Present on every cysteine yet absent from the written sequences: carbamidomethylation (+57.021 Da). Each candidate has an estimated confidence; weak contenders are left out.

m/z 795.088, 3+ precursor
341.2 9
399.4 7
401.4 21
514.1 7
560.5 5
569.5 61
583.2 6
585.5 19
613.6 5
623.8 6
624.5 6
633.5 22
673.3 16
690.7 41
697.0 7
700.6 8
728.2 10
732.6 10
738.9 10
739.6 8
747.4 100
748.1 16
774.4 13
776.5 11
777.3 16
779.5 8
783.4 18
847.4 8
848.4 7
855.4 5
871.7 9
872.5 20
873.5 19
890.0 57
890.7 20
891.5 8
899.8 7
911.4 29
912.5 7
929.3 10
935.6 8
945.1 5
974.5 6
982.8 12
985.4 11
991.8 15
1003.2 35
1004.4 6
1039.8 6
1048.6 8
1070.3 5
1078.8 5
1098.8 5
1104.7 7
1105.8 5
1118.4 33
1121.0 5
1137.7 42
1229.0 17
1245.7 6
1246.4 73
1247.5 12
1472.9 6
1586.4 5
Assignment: LLGENYTVLDQPENPDAILLR
How sure: 99%
Modifications: none; Elemental formula: C106H171N27O35; Cleavages seen: 13 of 20; Order not fixed by the main ion series: L1-N5, T7-V8, P12-E13, L20-R21
Annotation:
| m/z | ion |
|---|---|
| 399.4 | y7^2 |
| 401.4 | y3 |
| 569.5 | y10^2 |
| 585.5 | y5 |
| 623.8 | b11^2 |
| 633.5 | y11^2 |
| 673.3 | b6-17 |
| 690.7 | y12^2 |
| 700.6 | y6 |
| 747.4 | y13^2 |
| 774.4 | b7-17 |
| 779.5 | y7-18 |
| 847.4 | y15^2 |
| 872.5 | b8-18 |
| 899.8 | b16^2 |
| 911.4 | y8 |
| 912.5 | y8+i |
| 929.3 | y16^2 |
| 935.6 | b17^2 |
| 991.8 | b18^2 |
| 1048.6 | b19^2 |
| 1070.3 | y19-18^2 |
| 1118.4 | b10 |
| 1137.7 | y10 |
| 1246.4 | b11 |
| 1247.5 | b11+i |
| 1472.9 | b13 |

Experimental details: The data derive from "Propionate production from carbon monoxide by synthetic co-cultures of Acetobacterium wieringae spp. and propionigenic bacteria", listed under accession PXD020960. The study covers Acetobacterium wieringae and Anaerotignum neopropionicum DSM 3847. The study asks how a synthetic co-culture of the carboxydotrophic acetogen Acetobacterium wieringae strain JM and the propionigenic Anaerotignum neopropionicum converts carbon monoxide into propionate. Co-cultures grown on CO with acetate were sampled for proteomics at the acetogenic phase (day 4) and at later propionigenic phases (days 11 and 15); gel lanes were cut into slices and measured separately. The sample: strain: Acetobacterium wieringae strain JM + Anaerotignum neopropionicum DSM 3847; material: cell pellet; treatment: carbon monoxide with 20 mM acetate; medium: basal medium with 1 mM formate, 0.1 g/L yeast extract, 20 mM acetate, CO/N2/CO2 (50:30:20) headspace; time: day 4; extract: SDS lysate, in-gel trypsin digest; fraction: gel slice 1. Proteins were subjected to digestion with trypsin. MS2 spectra: CID, acquired on LTQ Orbitrap. Fragment tolerance: 0.5 m/z.